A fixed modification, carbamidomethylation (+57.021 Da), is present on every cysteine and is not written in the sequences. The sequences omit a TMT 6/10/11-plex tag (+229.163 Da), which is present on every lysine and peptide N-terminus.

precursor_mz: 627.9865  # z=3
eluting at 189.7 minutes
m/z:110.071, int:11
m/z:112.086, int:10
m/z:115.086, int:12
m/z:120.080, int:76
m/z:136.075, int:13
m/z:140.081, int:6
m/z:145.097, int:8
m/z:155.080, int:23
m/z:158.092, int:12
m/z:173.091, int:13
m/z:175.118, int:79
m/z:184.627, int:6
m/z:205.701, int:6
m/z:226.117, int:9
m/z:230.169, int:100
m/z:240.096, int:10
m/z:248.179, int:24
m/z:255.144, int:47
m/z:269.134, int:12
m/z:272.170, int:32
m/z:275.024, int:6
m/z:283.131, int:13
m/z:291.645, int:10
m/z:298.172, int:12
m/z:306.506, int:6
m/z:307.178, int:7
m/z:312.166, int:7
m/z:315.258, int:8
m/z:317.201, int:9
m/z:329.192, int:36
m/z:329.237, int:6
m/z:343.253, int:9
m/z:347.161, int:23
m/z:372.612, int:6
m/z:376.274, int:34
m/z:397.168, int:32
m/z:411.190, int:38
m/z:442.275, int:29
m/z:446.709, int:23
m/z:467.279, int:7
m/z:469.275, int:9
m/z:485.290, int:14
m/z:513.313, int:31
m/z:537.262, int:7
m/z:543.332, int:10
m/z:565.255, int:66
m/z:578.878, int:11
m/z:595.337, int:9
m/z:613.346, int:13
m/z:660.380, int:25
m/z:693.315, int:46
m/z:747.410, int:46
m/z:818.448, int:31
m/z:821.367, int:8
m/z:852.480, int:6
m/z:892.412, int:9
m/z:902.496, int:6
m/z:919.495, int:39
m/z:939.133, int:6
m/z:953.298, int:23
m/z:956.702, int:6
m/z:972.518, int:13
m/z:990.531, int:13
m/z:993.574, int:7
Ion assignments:
175.118  y1
272.170  y2
442.275  y4
513.313  y5
660.380  y6
747.410  y7
818.448  y8
919.495  y9
990.531  y10
397.168  b1
565.255  b3
693.315  b4
821.367  b5
892.412  b6
158.092  y1-NH3
255.144  y2-NH3
972.518  y10-H2O
467.279  b3-H3PO4
537.262  a3
145.097  internal AT-CO
155.080  internal AT-H2O
173.091  internal AT
112.086  immonium R-NH3
120.080  immonium F
230.169  intact tag
Proposed sequence: S(+79.97)PAQQAATASFAGLPR (strong, 95%)
Modified residues: phosphorylation on S1
Formula: C76[13C]4H130N22[15N]O27P
Theoretical neutral mass: 1880.9349 Da
Cleavages seen: 13 of 15
From protein: Uncharacterized protein (CHLRE_08g375050v5, A8IZF3)
Position in protein: 271-286
Precursor neutral mass: 1880.938 Da

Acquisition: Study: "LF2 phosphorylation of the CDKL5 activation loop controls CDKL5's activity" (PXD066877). Source organism: Chlamydomonas reinhardtii. The study asks how the kinase CDKL5 (LF5) is activated by LF2 and how its loss changes cilia in Chlamydomonas. Purified flagella from wild type and lf5 mutant cells, along with CDKL5 mutant and rescued strains, were compared by TMT-labelled proteomics and phosphoproteomics. Each run holds a TMT mix of several strains. Conditions of this sample: method: TMT 6-plex, Q Exactive Plus. Proteolysis was carried out with trypsin. The fragmentation method was HCD.